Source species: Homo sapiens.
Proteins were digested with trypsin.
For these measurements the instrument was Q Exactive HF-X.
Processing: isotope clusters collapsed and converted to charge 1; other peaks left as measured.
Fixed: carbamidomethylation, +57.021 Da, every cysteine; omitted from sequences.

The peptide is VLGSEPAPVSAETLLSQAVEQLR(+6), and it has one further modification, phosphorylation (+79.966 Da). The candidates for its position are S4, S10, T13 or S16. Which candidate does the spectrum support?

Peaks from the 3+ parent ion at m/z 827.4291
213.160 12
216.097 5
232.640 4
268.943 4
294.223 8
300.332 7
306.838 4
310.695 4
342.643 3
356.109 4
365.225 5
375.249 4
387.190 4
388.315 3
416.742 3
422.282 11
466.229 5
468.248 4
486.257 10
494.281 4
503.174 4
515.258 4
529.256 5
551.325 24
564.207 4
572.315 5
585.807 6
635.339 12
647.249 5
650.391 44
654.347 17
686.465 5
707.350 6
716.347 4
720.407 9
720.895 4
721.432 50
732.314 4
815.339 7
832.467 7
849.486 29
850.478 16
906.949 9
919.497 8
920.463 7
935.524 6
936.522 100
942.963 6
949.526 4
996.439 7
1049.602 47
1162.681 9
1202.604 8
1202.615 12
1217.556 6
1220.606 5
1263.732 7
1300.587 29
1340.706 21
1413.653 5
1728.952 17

S10, not T13, is consistent with b12 at 1217.556 and y11 at 1263.732. The ion evidence from b5 at 486.257, b7 at 654.347 and b9 at 850.478 matches a modified S10 and not a modification on S4. The site that agrees with y8 at 936.522, y9 at 1049.602 and y10 at 1162.681 is S10 and not S16. S10 carries the modification: VLGSEPAPVS(ph)AETLLSQAVEQLR(+6).

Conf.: very high
Interpreted peaks: b2 at 213.16, SQ internal at 216.10, y2 at 294.22, LGSE internal at 387.19, y7-NH3(2+) at 416.74, y3 at 422.28, b5-H2O at 468.25, b5 at 486.26, y4 at 551.33, PVS(ph)AE internal at 564.21, y5 at 650.39, b7 at 654.35, y6 at 721.43, b9-H2O at 832.47, y7 at 849.49, b9 at 850.48, b10-H3PO4 at 919.50, y8 at 936.52, y9 at 1049.60, y10 at 1162.68, b12 at 1217.56, b13-H3PO4 at 1220.61, y11 at 1263.73, b13-H2O at 1300.59, b14-H2O at 1413.65, y16-H3PO4 at 1728.95